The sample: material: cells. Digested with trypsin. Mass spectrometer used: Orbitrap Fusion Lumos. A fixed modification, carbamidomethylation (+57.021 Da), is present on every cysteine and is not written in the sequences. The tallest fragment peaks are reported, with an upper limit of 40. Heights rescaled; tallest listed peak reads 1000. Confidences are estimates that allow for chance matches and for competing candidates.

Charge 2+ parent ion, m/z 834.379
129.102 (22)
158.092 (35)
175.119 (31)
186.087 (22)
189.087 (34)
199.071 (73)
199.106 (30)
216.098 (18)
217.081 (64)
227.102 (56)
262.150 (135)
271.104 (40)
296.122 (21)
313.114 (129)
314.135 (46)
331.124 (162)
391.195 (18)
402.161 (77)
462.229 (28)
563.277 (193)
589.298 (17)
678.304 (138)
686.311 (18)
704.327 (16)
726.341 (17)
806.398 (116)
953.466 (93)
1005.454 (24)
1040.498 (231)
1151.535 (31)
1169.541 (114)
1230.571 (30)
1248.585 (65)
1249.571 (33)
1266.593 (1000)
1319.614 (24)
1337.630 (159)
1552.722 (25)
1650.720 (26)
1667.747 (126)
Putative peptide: DTNAPESFKDTAESR - 0.99
Calculated monoisotopic mass: 1666.7435 Da; Intensity explained: 95%; Backbone bonds with an ion: 14 of 14; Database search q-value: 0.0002; Neutral mass: 1666.743 Da
Fragment ions:
175.12	y(1)
262.15	y(2)
391.20	y(3)
462.23	y(4)
563.28	y(5)
678.30	y(6)
806.40	y(7)
953.47	y(8)
1040.50	y(9)
1169.54	y(10)
1266.59	y(11)
1337.63	y(12)
726.34	y(13)²⁺
1552.72	y(14)
217.08	b(2)
331.12	b(3)
402.16	b(4)
158.09	y(1)-NH3
1151.54	y(10)-H2O
1248.59	y(11)-H2O
1249.57	y(11)-NH3
1319.61	y(12)-H2O
199.07	b(2)-H2O
313.11	b(3)-H2O
189.09	a(2)
1667.75	parent
186.09	int(NA)
199.11	int(PE-CO)
216.10	int(TN)
227.10	int(PE)
296.12	int(PES-H2O)
314.14	int(PES)
589.30	int(PESFK)
704.33	int(PESFKD)